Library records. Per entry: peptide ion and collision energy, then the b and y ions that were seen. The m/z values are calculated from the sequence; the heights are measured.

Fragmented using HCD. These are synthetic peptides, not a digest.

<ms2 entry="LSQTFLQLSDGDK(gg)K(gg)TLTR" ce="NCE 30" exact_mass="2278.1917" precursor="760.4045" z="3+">
<mz>175.119 201.123 276.167 329.182 389.251 430.230 487.791 490.298 545.304 573.815 577.298 631.328 674.844 690.382 731.386 732.436 795.416 818.441 851.958 925.492 974.574 976.016 1040.045 1083.561 1089.601 1146.623 1261.650 1348.682 1461.766 1589.824</mz>
<abundance>0.32 0.48 0.34 0.15 0.20 0.22 0.24 0.64 0.10 0.43 0.18 0.25 0.85 0.08 1.00 0.45 0.61 0.09 0.97 0.71 0.29 0.70 0.10 0.33 0.12 0.55 0.39 0.79 0.44 0.10</abundance>
<annotation>"y1" "b2" "y2" "b3" "y3" "b4" "y6++" "y4" "y7++" "y8++" "b5" "y9++" "y10++" "b6" "y11++" "y5" "y12++" "b7" "y13++" "y14++" "y6" "y15++" "y16++" "y17++" "y7" "y8" "y9" "y10" "y11" "y12"</annotation>
</ms2>

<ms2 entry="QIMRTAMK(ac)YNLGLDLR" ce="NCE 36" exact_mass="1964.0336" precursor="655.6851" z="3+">
<mz>175.119 242.150 288.203 373.190 403.230 516.314 573.336 630.339 686.420 701.376 800.462 832.417 862.453 918.995 963.526 1002.522 1133.631 1165.586 1279.629</mz>
<abundance>0.19 0.02 1.00 0.02 0.04 0.05 0.51 0.02 0.22 0.06 0.26 0.49 0.11 0.02 0.19 0.11 0.02 0.03 0.02</abundance>
<annotation>"y1" "b2" "y2" "b3" "y3" "y4" "y5" "b5" "y6" "b6" "y7" "b7" "y14++" "y15++" "y8" "b8" "y9" "b9" "b10"</annotation>
</ms2>

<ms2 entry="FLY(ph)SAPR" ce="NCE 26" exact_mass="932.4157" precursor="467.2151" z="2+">
<mz>175.119 261.160 272.172 343.209 393.681 430.241 504.189 673.271 786.355</mz>
<abundance>0.03 0.15 0.10 0.04 0.33 0.20 0.08 1.00 0.24</abundance>
<annotation>"y1" "b2" "y2" "y3" "y6++" "y4" "b3" "y5" "y6"</annotation>
</ms2>

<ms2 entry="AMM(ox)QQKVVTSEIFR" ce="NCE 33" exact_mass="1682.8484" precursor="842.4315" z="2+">
<mz>175.119 203.085 322.187 350.120 435.271 478.179 564.314 606.237 651.346 741.393 752.394 833.401 851.462 950.531 1078.625 1206.684 1334.743</mz>
<abundance>0.41 0.22 0.08 0.16 0.10 0.08 0.06 0.14 0.29 0.22 0.61 0.20 0.96 1.00 0.71 0.35 0.24</abundance>
<annotation>"y1" "b2" "y2" "b3" "y3" "b4" "y4" "b5" "y5" "y12++" "y6" "b7" "y7" "y8" "y9" "y10" "y11"</annotation>
</ms2>

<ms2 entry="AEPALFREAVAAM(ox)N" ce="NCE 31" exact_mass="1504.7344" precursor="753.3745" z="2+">
<mz>133.061 201.087 280.096 298.140 351.133 369.177 393.219 422.170 482.261 521.239 542.793 578.311 653.335 785.430 877.420 914.473 985.510 1024.488 1084.579 1137.572 1155.616 1208.609 1226.653 1305.662</mz>
<abundance>0.08 0.68 0.78 0.13 0.78 0.19 0.14 0.62 0.21 0.10 0.10 0.10 0.75 0.33 0.17 0.14 0.52 0.43 1.00 0.32 0.84 0.17 0.32 0.43</abundance>
<annotation>"y1" "b2" "y2" "b3" "y3" "b4" "b7++" "y4" "b5" "y5" "b10++" "b11++" "y12++" "b7" "y8" "b8" "b9" "y9" "b10" "y10" "b11" "y11" "b12" "y12"</annotation>
</ms2>

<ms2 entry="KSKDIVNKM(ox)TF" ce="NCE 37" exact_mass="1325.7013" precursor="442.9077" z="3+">
<mz>166.086 216.134 230.132 267.134 286.674 344.229 414.169 457.277 459.256 542.264 556.294 572.340 656.307 671.409 755.376 785.452 913.547 983.487</mz>
<abundance>1.00 0.49 0.08 0.29 0.04 0.20 0.24 0.04 0.39 0.29 0.10 0.41 0.43 0.14 0.10 0.18 0.08 0.02</abundance>
<annotation>"y1" "b2" "b4++" "y2" "b5++" "b3" "y3" "b8++" "b4" "y4" "y9++" "b5" "y5" "b6" "y6" "b7" "b8" "y8"</annotation>
</ms2>

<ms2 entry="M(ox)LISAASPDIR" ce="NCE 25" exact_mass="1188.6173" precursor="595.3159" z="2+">
<mz>175.119 261.127 288.203 374.211 461.243 465.256 500.283 532.280 587.315 603.317 658.352 690.349 729.389 816.421 902.429 929.505 1042.589</mz>
<abundance>0.02 0.61 0.22 0.89 0.07 0.02 0.12 0.04 0.20 0.05 0.29 0.03 0.21 1.00 0.02 0.40 0.02</abundance>
<annotation>"y1" "b2" "y2" "b3" "b4" "y9++" "y4" "b5" "y5" "b6" "y6" "b7" "y7" "y8" "b9" "y9" "y10"</annotation>
</ms2>

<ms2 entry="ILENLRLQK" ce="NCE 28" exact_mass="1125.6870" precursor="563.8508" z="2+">
<mz>147.113 227.175 275.171 356.218 388.255 450.767 470.261 507.309 544.357 657.441 739.446 771.484 852.530 900.526 980.589 1013.610</mz>
<abundance>0.31 0.31 0.03 0.05 0.04 0.26 0.03 0.52 0.10 0.08 0.06 0.29 0.06 1.00 0.17 0.24</abundance>
<annotation>"y1" "b2" "y2" "b3" "y3" "y7++" "b4" "y8++" "y4" "y5" "b6" "y6" "b7" "y7" "b8" "y8"</annotation>
</ms2>

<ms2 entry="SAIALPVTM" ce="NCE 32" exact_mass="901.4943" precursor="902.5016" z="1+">
<mz>150.058 159.076 251.106 272.160 343.198 350.174 447.227 456.282 553.334 560.311 652.403</mz>
<abundance>0.02 0.02 0.46 0.61 1.00 0.04 0.88 0.16 0.04 0.13 0.02</abundance>
<annotation>"y1" "b2" "y2" "b3" "b4" "y3" "y4" "b5" "b6" "y5" "b7"</annotation>
</ms2>